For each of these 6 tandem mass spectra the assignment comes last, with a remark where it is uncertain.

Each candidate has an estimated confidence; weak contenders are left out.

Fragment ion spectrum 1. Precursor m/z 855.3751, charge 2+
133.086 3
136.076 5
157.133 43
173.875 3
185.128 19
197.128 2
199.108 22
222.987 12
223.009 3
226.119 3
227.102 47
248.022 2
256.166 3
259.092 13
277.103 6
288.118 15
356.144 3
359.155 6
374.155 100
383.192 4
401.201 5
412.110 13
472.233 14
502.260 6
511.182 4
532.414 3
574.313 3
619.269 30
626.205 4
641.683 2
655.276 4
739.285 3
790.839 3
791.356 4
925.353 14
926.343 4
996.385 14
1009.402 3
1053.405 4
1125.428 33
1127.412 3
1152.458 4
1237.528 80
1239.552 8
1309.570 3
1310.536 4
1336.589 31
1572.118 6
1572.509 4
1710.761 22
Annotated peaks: 157.133 -> a2, 185.128 -> b2, 197.128 -> internal VP, 199.108 -> internal PE-CO, 227.102 -> internal PE, 259.092 -> y2-H2O, 277.103 -> y2, 288.118 -> internal TDA, 356.144 -> y3-H2O, 374.155 -> y3, 383.192 -> b4-H2O, 401.201 -> b4, 472.233 -> b5, 626.205 -> y5, 739.285 -> y6, 925.353 -> y8, 996.385 -> y9, 1125.428 -> y10, 1237.528 -> b12, 1309.570 -> y12, 1336.589 -> b13
Candidates:
1. AITDAIEAGELDVPEE, carrying a calcium ion in place of two protons (+37.947 Da) at an undetermined site | fairly high

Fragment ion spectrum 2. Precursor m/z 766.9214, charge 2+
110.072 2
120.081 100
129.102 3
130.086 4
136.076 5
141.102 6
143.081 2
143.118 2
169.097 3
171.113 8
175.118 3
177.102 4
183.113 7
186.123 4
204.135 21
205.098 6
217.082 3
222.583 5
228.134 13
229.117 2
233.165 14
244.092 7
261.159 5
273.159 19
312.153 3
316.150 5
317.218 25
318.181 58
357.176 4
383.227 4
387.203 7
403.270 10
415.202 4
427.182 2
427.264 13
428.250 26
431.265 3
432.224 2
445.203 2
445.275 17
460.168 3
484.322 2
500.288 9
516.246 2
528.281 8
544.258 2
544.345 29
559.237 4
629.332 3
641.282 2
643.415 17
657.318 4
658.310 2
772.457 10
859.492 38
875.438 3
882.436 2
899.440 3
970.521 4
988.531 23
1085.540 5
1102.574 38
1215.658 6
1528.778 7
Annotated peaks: no ion series assigned
Candidates: none found

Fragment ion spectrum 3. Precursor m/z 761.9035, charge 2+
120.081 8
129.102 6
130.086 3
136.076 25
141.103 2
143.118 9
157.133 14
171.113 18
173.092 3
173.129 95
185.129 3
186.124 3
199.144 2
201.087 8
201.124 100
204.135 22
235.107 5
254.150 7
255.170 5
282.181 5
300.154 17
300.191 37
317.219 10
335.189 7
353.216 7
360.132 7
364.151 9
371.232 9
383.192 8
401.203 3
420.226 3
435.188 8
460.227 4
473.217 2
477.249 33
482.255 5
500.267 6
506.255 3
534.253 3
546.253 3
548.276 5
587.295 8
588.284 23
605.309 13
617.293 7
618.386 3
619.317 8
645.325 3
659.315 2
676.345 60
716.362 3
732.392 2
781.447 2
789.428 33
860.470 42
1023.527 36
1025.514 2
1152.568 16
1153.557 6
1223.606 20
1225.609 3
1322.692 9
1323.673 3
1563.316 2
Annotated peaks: no ion series assigned
Candidates: no peptide assigned

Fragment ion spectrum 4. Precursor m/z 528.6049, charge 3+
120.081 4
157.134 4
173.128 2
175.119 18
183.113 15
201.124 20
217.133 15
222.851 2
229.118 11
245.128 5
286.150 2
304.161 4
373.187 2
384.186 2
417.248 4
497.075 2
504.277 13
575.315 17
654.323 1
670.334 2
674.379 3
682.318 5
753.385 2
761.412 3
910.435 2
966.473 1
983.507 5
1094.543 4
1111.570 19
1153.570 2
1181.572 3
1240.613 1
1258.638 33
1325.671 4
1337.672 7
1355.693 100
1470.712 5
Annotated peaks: no ion series assigned
Candidates: no peptide assigned

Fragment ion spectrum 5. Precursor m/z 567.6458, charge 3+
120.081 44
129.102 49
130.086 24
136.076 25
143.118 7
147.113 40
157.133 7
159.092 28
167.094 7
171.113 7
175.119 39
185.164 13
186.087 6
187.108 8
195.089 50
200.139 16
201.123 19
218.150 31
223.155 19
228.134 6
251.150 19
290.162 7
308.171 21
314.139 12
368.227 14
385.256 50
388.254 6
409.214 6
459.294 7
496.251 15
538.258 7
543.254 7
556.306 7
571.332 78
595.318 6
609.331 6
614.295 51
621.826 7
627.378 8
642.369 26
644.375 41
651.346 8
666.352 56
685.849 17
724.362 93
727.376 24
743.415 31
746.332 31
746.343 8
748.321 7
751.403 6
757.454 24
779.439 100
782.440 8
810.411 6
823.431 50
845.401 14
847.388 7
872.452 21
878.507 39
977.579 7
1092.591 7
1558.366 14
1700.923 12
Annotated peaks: no ion series assigned
Candidates: none found

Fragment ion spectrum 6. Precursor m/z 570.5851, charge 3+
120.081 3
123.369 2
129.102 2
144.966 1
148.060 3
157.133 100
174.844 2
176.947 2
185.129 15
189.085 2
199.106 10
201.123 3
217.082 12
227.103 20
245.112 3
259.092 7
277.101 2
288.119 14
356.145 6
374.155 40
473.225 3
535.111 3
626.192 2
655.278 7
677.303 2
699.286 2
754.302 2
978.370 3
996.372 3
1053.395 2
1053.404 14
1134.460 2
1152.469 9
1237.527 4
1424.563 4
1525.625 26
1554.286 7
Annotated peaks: 148.060 -> y1, 157.133 -> a2, 185.129 -> b2, 189.085 -> internal TD-CO, 199.106 -> internal PE-CO, 217.082 -> internal TD, 227.103 -> internal PE, 259.092 -> y2-H2O, 277.101 -> y2, 288.119 -> internal TDA, 356.145 -> y3-H2O, 374.155 -> y3, 473.225 -> y4, 626.192 -> y5, 978.370 -> y9-H2O, 996.372 -> y9, 1237.527 -> b12, 1424.563 -> y13, 1525.625 -> y14
Candidates:
1. AITDAIEAGELDVPEE with a calcium ion in place of two protons (+37.947 Da); the site is not settled | fairly high

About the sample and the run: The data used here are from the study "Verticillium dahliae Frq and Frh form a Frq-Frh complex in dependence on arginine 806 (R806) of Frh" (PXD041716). Source species: Verticillium dahliae JR2. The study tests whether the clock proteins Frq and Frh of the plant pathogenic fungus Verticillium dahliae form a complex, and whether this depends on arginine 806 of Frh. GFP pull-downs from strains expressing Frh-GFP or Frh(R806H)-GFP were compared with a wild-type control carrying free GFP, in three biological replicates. Enzyme: trypsin. Measured on Q Exactive HF. The peak lists were processed by MaxQuant, which moves fragments of known charge to their 1+ m/z.